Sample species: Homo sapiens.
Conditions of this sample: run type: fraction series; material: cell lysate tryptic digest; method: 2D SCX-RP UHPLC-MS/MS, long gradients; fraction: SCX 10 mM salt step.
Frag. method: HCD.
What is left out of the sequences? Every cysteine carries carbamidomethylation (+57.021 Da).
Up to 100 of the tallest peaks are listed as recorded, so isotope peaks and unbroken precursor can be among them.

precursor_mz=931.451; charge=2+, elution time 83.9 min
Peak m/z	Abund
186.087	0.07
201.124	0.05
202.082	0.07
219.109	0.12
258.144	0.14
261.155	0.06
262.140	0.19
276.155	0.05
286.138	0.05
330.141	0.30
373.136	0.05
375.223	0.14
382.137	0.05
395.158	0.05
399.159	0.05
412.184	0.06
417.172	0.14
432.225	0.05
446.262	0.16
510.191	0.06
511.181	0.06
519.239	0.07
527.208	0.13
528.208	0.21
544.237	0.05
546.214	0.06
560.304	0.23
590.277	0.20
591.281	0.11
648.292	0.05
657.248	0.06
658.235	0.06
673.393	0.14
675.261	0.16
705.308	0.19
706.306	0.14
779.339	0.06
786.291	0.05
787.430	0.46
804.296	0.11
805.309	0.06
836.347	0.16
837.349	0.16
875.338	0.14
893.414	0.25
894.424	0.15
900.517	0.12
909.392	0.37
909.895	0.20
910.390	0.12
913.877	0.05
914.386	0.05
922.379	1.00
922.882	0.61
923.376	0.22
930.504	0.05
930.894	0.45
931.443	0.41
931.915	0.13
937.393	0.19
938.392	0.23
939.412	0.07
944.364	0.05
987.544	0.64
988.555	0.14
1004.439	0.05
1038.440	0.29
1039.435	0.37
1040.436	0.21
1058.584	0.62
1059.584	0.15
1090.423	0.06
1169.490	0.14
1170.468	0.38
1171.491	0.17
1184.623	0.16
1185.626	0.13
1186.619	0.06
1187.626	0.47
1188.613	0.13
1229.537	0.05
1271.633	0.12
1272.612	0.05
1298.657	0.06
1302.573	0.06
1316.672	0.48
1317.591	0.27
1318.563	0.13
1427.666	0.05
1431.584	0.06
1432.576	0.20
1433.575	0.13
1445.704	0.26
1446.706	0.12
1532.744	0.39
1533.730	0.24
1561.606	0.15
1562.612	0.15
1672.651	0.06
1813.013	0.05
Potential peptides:
- SGGQSEEEASINLNAIN[Deamidated]K [firm]
Mods: deamidation on N17
Matched intensity: 41%
Bonds covered: 14 of 17
Annotated peaks: int(GQ) = 186.09 | int(SI) = 201.12 | b3 = 202.08 | y2 = 262.14 | b4 = 330.14 | y3 = 375.22 | b5-H2O = 399.16 | b5 = 417.17 | y4 = 446.26 | b6-H2O = 528.21 | b6 = 546.21 | y5 = 560.30 | b7-H2O = 657.25 | b7-NH3 = 658.24 | y6 = 673.39 | b7 = 675.26 | b8-H2O = 786.29 | y7 = 787.43 | b8 = 804.30 | b9 = 875.34 | y8 = 900.52 | parent++ = 931.44 | b10-H2O = 944.36 | y9 = 987.54 | y9 isotope = 988.56 | y10 = 1058.58 | y10 isotope = 1059.58 | b12-H2O = 1171.49 | y11 = 1187.63 | y12-H2O = 1298.66 | b13 = 1302.57 | y12 = 1316.67 | y13 = 1445.70 | y13 isotope = 1446.71 | y14 = 1532.74